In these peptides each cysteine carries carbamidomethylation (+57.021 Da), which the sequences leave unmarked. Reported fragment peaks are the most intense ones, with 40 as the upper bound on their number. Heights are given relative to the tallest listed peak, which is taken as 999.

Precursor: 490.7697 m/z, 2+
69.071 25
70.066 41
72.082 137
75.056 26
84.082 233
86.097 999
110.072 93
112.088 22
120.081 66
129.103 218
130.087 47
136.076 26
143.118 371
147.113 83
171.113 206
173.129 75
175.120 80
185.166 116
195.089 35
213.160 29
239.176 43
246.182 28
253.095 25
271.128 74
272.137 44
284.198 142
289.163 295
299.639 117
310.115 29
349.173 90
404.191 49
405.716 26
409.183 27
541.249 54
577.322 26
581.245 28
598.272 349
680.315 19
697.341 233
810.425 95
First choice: GIIVGHDNR - high, 99%
Molecular formula: C41H69N15O13
Theoretical neutral mass: 979.5199 Da
Observed mass: 979.525 Da
Interpreted peaks:
175.120  y1
289.163  y2
404.191  y3
541.249  y4
271.128  y4++
598.272  y5
299.639  y5++
697.341  y6
349.173  y6++
810.425  y7
405.716  y7++
171.113  b2
284.198  b3
272.137  y2-NH3
581.245  y5-NH3
680.315  y6-NH3
143.118  a2
185.166  int(IV-CO)
195.089  int(GH)
213.160  int(IV)
253.095  int(HD)
310.115  int(GHD)
409.183  int(VGHD)
72.082  Imm-V
86.097  Imm-L/I
110.072  Imm-H
112.088  Imm-R-NH3

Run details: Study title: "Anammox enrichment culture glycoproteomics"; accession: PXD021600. The study covers Candidatus Kuenenia stuttgartensis and Candidatus Brocadia sapporoensis. Experimental condition: material: enrichment culture biomass. The protease used was trypsin. Instrument used: Q Exactive. Fragmentation used: HCD.